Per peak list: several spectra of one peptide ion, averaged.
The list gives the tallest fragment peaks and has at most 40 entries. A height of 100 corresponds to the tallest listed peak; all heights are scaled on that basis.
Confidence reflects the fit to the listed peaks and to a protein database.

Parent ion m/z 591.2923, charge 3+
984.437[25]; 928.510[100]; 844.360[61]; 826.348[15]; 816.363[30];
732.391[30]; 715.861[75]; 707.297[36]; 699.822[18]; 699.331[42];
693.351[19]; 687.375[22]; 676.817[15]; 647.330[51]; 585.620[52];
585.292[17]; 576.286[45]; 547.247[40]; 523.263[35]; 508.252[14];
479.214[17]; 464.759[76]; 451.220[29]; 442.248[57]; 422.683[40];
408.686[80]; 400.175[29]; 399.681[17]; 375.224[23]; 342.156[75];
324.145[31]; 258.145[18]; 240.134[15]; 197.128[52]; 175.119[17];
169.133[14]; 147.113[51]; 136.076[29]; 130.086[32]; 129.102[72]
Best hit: FGHHGGNHPVKDVEKN (prob. 90%)
Theoretical neutral mass: 1770.8550 Da
Explained intensity: 57%
From protein: Carbamoyl phosphate synthase small chain (carA, P0A6F1)
Organism: Escherichia coli
Order not shown by the fragments: F1-G2, G5-N7, P9-V10, K11-N16
Labelled peaks:
* 169.13 = internal PV-CO
* 197.13 = internal PV
* 240.13 = internal EK-H2O
* 258.15 = internal EK
* 324.15 = b(3)-H2O
* 342.16 = b(3)
* 422.68 = b(8) 2+
* 451.22 = a(4)
* 464.76 = y(8) 2+
* 479.21 = b(4)
* 523.26 = y(14) 3+
* 585.29 = precursor-H2O 3+
* 585.62 = precursor-NH3 3+
* 647.33 = y(12) 2+
* 707.30 = b(7)
* 715.86 = y(13) 2+
* 732.39 = y(6)
* 816.36 = a(8)
* 826.35 = b(8)-H2O
* 844.36 = b(8)
* 928.51 = y(8)

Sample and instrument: Taxon: Escherichia coli. The experiment used HCD for fragmentation.